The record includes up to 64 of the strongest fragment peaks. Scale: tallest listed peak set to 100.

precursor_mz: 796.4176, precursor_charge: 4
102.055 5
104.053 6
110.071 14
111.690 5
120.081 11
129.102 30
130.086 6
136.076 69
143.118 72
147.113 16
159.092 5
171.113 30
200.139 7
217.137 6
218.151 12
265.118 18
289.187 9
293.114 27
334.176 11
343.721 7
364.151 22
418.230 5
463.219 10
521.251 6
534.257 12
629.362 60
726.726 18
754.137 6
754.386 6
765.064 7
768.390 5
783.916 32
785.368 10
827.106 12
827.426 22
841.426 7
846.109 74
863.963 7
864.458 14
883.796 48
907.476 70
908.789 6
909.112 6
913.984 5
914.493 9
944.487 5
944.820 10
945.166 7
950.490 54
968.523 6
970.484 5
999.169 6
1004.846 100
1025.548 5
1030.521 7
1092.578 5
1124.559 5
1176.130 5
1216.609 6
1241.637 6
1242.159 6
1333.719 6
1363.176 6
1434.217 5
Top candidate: AVYEALGWDVRQIDGHDIRAIESAVEAAK
Confidence in the match: strong
Elemental formula: C140H220N40O45; Theoretical neutral mass: 3181.6156 Da; Bonds covered: 14 of 28; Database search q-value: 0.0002; From protein: Transketolase (Amuc_0530, B2UNZ8); Protein's organism: Akkermansia muciniphila; Order taken from the database: A1-V2, G7-W8, V10-I13, G15-D17, I18-V25
Peak assignments:
mz,ion
1004.846,y27+++
846.109,y23+++
143.118,a2
907.476,y25+++
136.076,Y immonium
629.362,y12++
950.490,y26+++
883.796,y24+++
783.916,y15++
171.113,b2
129.102,y1-H2O
293.114,int. YE
364.151,int. YEA
265.118,int. YE-CO
726.726,y20+++
147.113,y1
110.071,H immonium
534.257,b5
218.151,y2
334.176,b3
463.219,b4
289.187,y3
200.139,y2-H2O
841.426,y16++
765.064,y21+++
130.086,y1-NH3
102.055,E immonium
1124.559,b20-H2O++
418.230,y4
159.092,W immonium

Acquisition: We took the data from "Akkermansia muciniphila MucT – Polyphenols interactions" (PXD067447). Organism: Akkermansia muciniphila ATCC BAA-835. Proteins were subjected to digestion with trypsin. Mass spectrometer Orbitrap Exploris 480, fragmentation HCD.